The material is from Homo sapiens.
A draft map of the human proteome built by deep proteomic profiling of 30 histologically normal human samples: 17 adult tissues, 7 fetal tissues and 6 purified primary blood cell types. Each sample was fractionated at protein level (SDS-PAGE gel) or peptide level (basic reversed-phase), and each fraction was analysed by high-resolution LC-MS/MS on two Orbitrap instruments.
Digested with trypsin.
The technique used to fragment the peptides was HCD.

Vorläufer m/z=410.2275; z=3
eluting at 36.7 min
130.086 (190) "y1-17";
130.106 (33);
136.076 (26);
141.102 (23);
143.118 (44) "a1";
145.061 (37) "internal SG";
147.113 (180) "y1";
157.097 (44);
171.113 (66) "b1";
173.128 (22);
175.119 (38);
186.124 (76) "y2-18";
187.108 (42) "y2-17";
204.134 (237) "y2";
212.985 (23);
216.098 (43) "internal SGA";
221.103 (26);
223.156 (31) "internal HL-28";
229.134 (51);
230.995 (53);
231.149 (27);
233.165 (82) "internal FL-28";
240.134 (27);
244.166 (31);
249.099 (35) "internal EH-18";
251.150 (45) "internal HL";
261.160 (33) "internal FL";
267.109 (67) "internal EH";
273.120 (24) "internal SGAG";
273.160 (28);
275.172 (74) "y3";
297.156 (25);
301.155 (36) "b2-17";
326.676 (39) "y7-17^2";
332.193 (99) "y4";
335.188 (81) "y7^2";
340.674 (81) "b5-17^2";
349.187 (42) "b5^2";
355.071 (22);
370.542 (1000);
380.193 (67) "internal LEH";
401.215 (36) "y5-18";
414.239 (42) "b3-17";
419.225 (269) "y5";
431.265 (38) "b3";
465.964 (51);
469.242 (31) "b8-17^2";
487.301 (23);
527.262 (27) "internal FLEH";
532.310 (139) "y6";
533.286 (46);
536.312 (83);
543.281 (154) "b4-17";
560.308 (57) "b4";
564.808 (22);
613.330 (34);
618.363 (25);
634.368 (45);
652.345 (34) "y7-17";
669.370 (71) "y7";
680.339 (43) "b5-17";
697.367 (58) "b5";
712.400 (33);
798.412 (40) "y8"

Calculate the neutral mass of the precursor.
1227.661 Da, i.e. (m/z − 1.00728) × 3.

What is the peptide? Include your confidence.
[+42.0106]-KFLEHLSGAGK
Certainty: 99%

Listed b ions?
b1, b3, b4 and b5.

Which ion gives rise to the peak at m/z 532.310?
The ion observed at m/z 532.310 is y6. It represents the last 6 residues (LSGAGK), charge 1+.